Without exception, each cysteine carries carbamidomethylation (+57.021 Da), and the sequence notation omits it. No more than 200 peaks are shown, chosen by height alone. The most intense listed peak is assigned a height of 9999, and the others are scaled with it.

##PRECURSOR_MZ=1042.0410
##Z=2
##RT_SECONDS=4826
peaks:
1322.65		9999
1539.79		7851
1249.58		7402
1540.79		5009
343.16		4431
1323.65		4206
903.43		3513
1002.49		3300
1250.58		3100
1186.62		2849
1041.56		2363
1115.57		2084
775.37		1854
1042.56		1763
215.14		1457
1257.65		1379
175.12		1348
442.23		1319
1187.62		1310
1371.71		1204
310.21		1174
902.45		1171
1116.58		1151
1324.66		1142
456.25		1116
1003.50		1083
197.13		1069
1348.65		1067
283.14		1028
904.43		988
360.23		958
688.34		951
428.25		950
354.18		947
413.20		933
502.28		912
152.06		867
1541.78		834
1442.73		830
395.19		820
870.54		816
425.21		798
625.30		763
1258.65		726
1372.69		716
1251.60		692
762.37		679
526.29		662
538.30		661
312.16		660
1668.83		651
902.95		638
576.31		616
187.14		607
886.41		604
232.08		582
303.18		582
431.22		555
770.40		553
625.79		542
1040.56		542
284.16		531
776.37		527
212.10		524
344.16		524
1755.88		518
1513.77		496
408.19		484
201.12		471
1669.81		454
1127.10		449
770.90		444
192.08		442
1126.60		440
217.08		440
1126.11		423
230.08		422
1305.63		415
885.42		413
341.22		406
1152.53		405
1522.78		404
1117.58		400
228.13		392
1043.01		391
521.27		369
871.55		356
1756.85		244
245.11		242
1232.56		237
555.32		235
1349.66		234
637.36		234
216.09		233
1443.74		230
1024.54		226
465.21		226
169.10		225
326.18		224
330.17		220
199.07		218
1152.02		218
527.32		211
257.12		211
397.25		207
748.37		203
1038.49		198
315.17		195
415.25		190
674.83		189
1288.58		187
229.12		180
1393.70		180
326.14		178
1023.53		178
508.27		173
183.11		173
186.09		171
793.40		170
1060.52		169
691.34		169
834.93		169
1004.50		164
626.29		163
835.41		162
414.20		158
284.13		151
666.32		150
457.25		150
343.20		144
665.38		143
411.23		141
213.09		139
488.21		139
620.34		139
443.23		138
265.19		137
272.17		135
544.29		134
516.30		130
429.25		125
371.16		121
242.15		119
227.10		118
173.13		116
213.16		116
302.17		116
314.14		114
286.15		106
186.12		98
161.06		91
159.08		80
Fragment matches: 169.10: internal-PA, 173.13: internal-LS-CO, 175.12: y1, 183.11: internal-LS-H2O, 186.09: internal-AN, 187.14: a2, 197.13: b2-H2O, 199.07: internal-SE-H2O, 201.12: internal-LS, 213.16: internal-LV, 215.14: b2, 217.08: internal-SE, 227.10: internal-EP, 228.13: internal-VQ, 257.12: internal-QQ, 283.14: internal-PAN, 284.16: internal-TLS-H2O, 286.15: y2-NH3, 302.17: internal-TLS, 303.18: y2, 310.21: b3-H2O, 312.16: internal-LSE-H2O, 314.14: internal-SEP, 315.17: internal-VQS, 330.17: internal-LSE, 341.22: internal-LVQ, 354.18: internal-PANA, 397.25: b4-H2O, 415.25: b4, 425.21: internal-PANAA, 428.25: internal-LVQS, 429.25: internal-LVQS isotope, 502.28: y4, 516.30: a5, 526.29: b5-H2O, 538.30: internal-PANAAL, 544.29: b5, 688.34: y6, 770.40: y15++, 770.90: y15++ isotope, 775.37: y7, 776.37: y7 isotope, 834.93: y16++, 885.42: y8-H2O, 886.41: y8-NH3, 903.43: y8, 904.43: y8 isotope, 1002.49: y9, 1003.50: y9 isotope, 1004.50: y9 2nd isotope, 1115.57: y10, 1116.58: y10 isotope, 1117.58: y10 2nd isotope, 1186.62: y11, 1187.62: y11 isotope, 1257.65: y12, 1258.65: y12 isotope, 1371.71: y13, 1442.73: y14, 1443.74: y14 isotope, 1522.78: y15-NH3, 1539.79: y15, 1540.79: y15 isotope, 1541.78: y15 2nd isotope, 1668.83: y16, 1755.88: y17
Candidate: ITLSEPANAALVQSGEAQQR
How sure: 99%
Formula: C87H147N27O32; Calculated mass: 2082.0705 Da; Mass error: -1.5 ppm; Share of listed intensity explained: 48%; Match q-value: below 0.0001; Protein match: Cysteine synthase B (cysK, Q5LR83); Species: Ruegeria pomeroyi; Neutral mass: 2082.067 Da; Order not shown by the fragments: I1-T2, G15-E16, A17-Q18

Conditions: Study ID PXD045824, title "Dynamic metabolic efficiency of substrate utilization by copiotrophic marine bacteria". Species in the dataset: Alteromonas macleodii and Ruegeria pomeroyi DSS-3. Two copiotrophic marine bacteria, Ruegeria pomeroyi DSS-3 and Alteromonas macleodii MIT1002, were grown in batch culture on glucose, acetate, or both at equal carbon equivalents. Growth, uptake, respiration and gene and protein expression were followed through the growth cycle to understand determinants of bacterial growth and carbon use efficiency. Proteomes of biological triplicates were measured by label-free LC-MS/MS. Recorded for this sample: strain: DSS-3; material: cells; medium: glucose + acetate. The protein sample was treated with trypsin for digestion. MS used: Orbitrap Fusion.